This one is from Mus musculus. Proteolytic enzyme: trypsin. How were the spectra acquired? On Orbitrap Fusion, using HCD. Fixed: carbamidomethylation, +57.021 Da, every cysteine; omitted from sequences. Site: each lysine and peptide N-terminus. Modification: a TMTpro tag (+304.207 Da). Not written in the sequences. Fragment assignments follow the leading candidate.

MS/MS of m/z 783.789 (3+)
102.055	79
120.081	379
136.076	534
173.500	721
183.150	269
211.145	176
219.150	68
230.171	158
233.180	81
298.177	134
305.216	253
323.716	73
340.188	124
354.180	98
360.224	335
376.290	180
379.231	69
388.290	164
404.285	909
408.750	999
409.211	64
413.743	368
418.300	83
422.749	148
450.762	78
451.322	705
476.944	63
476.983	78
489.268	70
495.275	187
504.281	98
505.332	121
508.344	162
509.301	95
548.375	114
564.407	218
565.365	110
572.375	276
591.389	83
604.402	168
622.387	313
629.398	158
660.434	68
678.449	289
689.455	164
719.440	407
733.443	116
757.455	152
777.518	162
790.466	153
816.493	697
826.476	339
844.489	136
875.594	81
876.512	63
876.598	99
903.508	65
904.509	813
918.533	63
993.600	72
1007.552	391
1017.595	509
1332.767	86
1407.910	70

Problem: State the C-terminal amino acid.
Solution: Lysine, i.e. K.

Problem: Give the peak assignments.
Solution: 102.055 -> imm E; 305.216 -> cleaved tag; 340.188 -> int(PIE); 451.322 -> y1; 505.332 -> b2; 564.407 -> y2; 604.402 -> b3; 678.449 -> y3; 733.443 -> b4; 777.518 -> y4; 790.466 -> b5; 876.512 -> a6; 904.509 -> b6; 993.600 -> y6; 1017.595 -> b7; 1332.767 -> y9

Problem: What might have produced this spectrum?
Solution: TVVEGNIPIESEVNLK
ID confidence: high
Alternative assignments: none close

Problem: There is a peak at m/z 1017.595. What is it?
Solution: That's b7 at m/z 1017.595, in other words the first 7 residues (TVVEGNI), charge 1+.

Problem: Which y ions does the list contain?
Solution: y1, y2, y3, y4, y6 and y9.